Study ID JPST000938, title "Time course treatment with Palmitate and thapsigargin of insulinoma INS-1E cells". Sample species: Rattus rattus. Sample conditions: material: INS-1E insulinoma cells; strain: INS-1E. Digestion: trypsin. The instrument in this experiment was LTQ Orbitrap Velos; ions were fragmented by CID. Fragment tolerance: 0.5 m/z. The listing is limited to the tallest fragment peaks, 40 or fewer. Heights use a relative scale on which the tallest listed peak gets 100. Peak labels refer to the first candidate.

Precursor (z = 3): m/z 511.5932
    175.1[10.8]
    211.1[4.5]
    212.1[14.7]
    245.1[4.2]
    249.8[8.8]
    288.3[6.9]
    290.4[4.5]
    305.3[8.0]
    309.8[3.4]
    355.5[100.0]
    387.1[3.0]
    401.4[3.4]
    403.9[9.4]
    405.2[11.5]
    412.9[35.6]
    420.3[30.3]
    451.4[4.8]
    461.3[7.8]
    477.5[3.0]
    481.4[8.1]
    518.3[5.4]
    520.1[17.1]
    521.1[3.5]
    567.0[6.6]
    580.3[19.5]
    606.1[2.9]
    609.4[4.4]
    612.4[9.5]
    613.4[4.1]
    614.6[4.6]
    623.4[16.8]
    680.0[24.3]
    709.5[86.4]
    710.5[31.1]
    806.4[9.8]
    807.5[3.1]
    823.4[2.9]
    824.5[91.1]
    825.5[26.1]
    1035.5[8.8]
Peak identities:
175.1 y1
288.3 y2
401.4 y3
249.8 y4^2
612.4 y5
709.5 y6
355.5 y6^2
824.5 y7
412.9 y7^2
477.5 y8^2
420.3 b1
580.3 b2
461.3 b5^2
1035.5 b6
518.3 b6^2
567.0 b7^2
623.4 b8^2
680.0 b9^2
481.4 y4-NH3
806.4 b4-H2O
613.4 y5 M+1
710.5 y6 M+1
825.5 y7 M+1
Sequence: [iTRAQ8plex]-DC[Carbamidomethyl]EDPNPLIR (99%)
Modifications: an iTRAQ 8-plex tag on the N-terminus and carbamidomethylation on C2
Calculated mass: 1531.7607 Da
Precursor mass error: -1.9 ppm
Explained intensity: 84%
Observed mass: 1531.758 Da
Stretches of unproven order: none